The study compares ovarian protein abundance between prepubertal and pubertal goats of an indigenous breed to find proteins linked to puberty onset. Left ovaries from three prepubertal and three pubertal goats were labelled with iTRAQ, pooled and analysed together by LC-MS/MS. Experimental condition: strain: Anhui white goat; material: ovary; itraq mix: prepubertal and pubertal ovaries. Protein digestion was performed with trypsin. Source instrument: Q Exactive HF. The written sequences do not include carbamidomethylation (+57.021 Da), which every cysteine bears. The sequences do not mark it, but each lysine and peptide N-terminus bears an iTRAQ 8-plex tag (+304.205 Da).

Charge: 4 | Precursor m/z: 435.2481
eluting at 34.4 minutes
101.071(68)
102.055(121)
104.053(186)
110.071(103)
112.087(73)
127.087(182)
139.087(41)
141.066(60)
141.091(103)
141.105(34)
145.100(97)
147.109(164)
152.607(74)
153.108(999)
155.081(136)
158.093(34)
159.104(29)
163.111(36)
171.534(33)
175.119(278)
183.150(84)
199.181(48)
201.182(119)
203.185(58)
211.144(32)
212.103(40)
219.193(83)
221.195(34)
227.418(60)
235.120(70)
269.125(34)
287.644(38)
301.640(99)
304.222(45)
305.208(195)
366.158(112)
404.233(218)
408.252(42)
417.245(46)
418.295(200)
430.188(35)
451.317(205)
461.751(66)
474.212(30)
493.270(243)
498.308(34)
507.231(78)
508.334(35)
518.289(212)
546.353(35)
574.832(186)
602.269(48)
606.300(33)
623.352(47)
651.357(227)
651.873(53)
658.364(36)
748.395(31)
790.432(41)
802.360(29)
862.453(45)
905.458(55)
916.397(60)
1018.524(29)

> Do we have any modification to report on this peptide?
Affirmative: deamidation on N6.

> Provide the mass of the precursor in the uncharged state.
1736.963 Da = 4 × (m/z − 1.00728).

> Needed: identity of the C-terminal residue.
The residue is arginine (R).

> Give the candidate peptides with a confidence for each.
{"MGPLIN(+0.98)RPHLER": "confident, 99%"}

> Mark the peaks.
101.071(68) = unassigned
102.055(121) = imm(E)
104.053(186) = imm(M)
110.071(103) = imm(H)
112.087(73) = imm(R-NH3)
127.087(182) = unassigned
139.087(41) = unassigned
141.066(60) = unassigned
141.091(103) = unassigned
141.105(34) = unassigned
145.100(97) = unassigned
147.109(164) = unassigned
152.607(74) = unassigned
153.108(999) = unassigned
155.081(136) = unassigned
158.093(34) = y1-NH3
159.104(29) = unassigned
163.111(36) = unassigned
171.534(33) = unassigned
175.119(278) = y1
183.150(84) = unassigned
199.181(48) = unassigned
201.182(119) = unassigned
203.185(58) = unassigned
211.144(32) = unassigned
212.103(40) = unassigned
219.193(83) = unassigned
221.195(34) = unassigned
227.418(60) = unassigned
235.120(70) = unassigned
269.125(34) = unassigned
287.644(38) = unassigned
301.640(99) = unassigned
304.222(45) = unassigned
305.208(195) = unassigned
366.158(112) = unassigned
404.233(218) = y6^2+
408.252(42) = a1
417.245(46) = y3
418.295(200) = unassigned
430.188(35) = unassigned
451.317(205) = unassigned
461.751(66) = y7^2+
474.212(30) = unassigned
493.270(243) = b2
498.308(34) = unassigned
507.231(78) = unassigned
508.334(35) = unassigned
518.289(212) = y8^2+
546.353(35) = unassigned
574.832(186) = y9^2+
602.269(48) = unassigned
606.300(33) = unassigned
623.352(47) = y10^2+
651.357(227) = y5
651.873(53) = y11^2+
658.364(36) = unassigned
748.395(31) = unassigned
790.432(41) = y6-NH3
802.360(29) = unassigned
862.453(45) = unassigned
905.458(55) = y7-NH3
916.397(60) = unassigned
1018.524(29) = unassigned

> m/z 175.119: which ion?
What appears at m/z 175.119 is y1, namely the last residue (R), charge 1+.